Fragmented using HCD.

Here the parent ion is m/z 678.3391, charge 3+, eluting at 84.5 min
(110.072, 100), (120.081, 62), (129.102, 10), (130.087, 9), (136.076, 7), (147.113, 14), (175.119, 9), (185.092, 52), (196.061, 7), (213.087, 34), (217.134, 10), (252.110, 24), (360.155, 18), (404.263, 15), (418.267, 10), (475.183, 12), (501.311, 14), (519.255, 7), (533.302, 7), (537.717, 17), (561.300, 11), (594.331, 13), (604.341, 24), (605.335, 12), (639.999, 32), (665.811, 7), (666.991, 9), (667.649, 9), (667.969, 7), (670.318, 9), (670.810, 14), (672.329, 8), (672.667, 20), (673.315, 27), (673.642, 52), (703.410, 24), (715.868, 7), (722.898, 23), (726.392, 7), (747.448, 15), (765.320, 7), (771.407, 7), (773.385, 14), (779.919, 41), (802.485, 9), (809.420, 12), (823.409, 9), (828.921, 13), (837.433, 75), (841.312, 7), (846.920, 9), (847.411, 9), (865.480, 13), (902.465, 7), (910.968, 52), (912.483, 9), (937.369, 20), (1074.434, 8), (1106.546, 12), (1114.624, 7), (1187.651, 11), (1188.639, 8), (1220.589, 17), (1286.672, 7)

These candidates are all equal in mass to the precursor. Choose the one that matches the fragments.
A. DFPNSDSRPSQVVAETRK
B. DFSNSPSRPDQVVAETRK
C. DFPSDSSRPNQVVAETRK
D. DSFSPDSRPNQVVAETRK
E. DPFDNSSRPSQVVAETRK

Which one? E, DPFDNSSRPSQVVAETRK. The counts of b and y ions that match are 10 for A, 7 for B, 9 for C, 7 for D and 15 for E.

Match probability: 0.99
Annotation:
y1 147.113
y3 404.263
y4 533.302
y5 604.341
y6 703.410
y7 802.485
y10 1114.624
y13²⁺ 722.898
y14²⁺ 779.919
y15²⁺ 837.433
y16²⁺ 910.968
y17³⁺ 639.999
b2 213.087
b3 360.155
b4 475.183
b12²⁺ 665.811
y1-H2O 129.102
y1-NH3 130.087
y14-NH3²⁺ 771.407
y15-NH3²⁺ 828.921
a2 185.092
parent-NH3³⁺ 672.667
F immonium 120.081
Further peaks fit a co-eluting peptide: HNEMEEAVGTIK, 2+, precursor 679.32. Ions: b2 252.110, y4 418.267, b7 841.312, y10 1106.546, y11 1220.589